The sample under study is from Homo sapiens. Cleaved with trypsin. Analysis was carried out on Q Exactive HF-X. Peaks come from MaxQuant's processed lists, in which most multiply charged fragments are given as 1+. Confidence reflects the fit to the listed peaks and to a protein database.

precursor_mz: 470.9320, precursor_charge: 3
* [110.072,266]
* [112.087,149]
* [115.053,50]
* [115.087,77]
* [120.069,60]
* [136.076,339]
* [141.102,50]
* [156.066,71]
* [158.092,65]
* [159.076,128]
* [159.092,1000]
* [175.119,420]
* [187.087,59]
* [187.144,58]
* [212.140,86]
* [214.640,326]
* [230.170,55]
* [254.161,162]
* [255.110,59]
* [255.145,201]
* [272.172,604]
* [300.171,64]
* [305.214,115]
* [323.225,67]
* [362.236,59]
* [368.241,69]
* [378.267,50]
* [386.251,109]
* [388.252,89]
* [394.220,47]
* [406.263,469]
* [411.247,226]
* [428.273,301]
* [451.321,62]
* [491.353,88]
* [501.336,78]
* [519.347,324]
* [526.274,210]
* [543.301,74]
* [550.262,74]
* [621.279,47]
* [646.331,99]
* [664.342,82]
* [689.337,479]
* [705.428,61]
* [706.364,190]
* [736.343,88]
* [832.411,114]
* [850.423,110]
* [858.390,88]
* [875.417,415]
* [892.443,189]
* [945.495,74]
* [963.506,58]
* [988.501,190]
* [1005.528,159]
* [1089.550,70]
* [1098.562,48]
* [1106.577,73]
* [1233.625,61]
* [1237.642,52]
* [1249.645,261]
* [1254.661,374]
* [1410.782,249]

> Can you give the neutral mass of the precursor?
Take the m/z, subtract 1.00728, multiply what remains by 3, and you get 1409.774 Da.

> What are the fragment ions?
[(112.087, "R-NH3 immonium"), (136.076, "Y immonium"), (158.092, "y(1)-NH3"), (159.092, "W immonium"), (175.119, "y(1)"), (214.640, "y(3)²⁺"), (254.161, "y(2)-H2O"), (255.145, "y(2)-NH3"), (272.172, "y(2)"), (300.171, "int LW"), (305.214, "intact tag"), (378.267, "a(1)"), (406.263, "b(1)"), (411.247, "y(3)-NH3"), (428.273, "y(3)"), (491.353, "a(2)"), (501.336, "b(2)-H2O"), (519.347, "b(2)"), (526.274, "y(4)-NH3"), (543.301, "y(4)"), (621.279, "int WYDR"), (689.337, "y(5)-NH3"), (705.428, "b(3)"), (706.364, "y(5)"), (875.417, "y(6)-NH3"), (892.443, "y(6)"), (988.501, "y(7)-NH3"), (1005.528, "y(7)"), (1410.782, "prec")]

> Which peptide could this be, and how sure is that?
(+304.21)-TLWYDRPR - secure

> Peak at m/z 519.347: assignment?
The ion b(2) gives the peak at m/z 519.347; it corresponds to the first 2 residues (TL), charge 1+.

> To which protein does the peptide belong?
Putative protein PTGES3L (PTGES3L, E9PB15), residues 51 to 58.

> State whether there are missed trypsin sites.
Count: 0.